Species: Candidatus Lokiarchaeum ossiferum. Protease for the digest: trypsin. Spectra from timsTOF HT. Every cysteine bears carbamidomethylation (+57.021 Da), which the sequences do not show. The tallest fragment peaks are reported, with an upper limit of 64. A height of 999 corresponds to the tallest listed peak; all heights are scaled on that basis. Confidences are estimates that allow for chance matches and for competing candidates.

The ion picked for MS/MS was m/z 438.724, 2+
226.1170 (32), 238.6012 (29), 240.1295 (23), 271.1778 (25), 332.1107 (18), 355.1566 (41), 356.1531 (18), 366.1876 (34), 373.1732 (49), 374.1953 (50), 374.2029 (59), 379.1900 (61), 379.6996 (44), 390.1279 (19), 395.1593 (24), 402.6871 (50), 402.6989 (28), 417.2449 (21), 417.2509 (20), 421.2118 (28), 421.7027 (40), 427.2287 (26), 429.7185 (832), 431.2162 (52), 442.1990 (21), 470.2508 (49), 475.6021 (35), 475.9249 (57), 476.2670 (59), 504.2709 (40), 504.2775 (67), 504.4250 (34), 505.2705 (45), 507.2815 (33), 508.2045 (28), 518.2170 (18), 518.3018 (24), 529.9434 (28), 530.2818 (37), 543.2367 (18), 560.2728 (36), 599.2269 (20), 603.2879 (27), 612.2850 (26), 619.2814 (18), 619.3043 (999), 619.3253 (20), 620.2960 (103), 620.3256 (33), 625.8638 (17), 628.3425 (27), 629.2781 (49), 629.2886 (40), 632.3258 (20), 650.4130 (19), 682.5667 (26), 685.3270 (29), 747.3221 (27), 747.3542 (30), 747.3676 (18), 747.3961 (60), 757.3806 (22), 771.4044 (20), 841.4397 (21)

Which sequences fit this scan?
EKDSEIR
Reliability: 0.85
Alternative assignments: none of these, 0.15

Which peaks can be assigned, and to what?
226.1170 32 ?
238.6012 29 ?
240.1295 23 ?
271.1778 25 y2-NH3
332.1107 18 internal DSE
355.1566 41 ?
356.1531 18 ?
366.1876 34 ?
373.1732 49 b3
374.1953 50 ?
374.2029 59 y6 2+
379.1900 61 ?
379.6996 44 ?
390.1279 19 ?
395.1593 24 ?
402.6871 50 ?
402.6989 28 ?
417.2449 21 y3
417.2509 20 ?
421.2118 28 ?
421.7027 40 ?
427.2287 26 ?
429.7185 832 precursor-H2O 2+
431.2162 52 ?
442.1990 21 ?
470.2508 49 ?
475.6021 35 ?
475.9249 57 ?
476.2670 59 ?
504.2709 40 ?
504.2775 67 y4
504.4250 34 ?
505.2705 45 ?
507.2815 33 ?
508.2045 28 ?
518.2170 18 ?
518.3018 24 ?
529.9434 28 ?
530.2818 37 ?
543.2367 18 ?
560.2728 36 ?
599.2269 20 ?
603.2879 27 ?
612.2850 26 ?
619.2814 18 ?
619.3043 999 y5
619.3253 20 ?
620.2960 103 ?
620.3256 33 ?
625.8638 17 ?
628.3425 27 ?
629.2781 49 ?
629.2886 40 ?
632.3258 20 ?
650.4130 19 ?
682.5667 26 ?
685.3270 29 ?
747.3221 27 ?
747.3542 30 ?
747.3676 18 ?
747.3961 60 y6
757.3806 22 ?
771.4044 20 ?
841.4397 21 ?

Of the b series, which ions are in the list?
b3.

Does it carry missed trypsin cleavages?
1, C-terminal to K2.

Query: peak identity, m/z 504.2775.
Ion: y4. m/z: 504.2775. Corresponds to the last 4 residues (SEIR), charge 1+.